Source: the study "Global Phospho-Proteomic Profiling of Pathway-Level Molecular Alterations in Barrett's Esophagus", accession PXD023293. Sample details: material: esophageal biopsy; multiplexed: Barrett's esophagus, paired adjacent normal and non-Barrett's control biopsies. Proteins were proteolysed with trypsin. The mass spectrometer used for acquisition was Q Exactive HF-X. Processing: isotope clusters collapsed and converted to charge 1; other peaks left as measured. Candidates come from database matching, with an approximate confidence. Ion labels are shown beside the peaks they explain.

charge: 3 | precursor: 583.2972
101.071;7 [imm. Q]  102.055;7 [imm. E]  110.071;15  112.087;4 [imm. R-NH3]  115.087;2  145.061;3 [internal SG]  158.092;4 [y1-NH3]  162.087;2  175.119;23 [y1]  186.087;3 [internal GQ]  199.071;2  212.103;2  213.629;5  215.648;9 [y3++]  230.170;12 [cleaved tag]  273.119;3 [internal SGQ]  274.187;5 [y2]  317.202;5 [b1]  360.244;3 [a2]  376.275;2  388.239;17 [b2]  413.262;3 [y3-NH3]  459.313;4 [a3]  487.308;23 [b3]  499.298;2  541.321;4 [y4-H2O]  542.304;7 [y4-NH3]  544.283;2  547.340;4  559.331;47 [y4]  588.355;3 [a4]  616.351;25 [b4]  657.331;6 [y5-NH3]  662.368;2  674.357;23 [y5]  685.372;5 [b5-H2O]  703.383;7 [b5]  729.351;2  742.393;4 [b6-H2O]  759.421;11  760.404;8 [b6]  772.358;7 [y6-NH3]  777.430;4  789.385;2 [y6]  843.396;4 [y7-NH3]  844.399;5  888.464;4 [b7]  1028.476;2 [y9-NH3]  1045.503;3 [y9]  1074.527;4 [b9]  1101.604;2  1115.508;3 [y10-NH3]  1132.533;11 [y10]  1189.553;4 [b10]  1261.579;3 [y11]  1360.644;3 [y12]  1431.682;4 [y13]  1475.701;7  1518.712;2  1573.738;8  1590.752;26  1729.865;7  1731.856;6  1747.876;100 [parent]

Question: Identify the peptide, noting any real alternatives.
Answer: [TMT6plex]-SAVESGQADDERVR, probability 0.99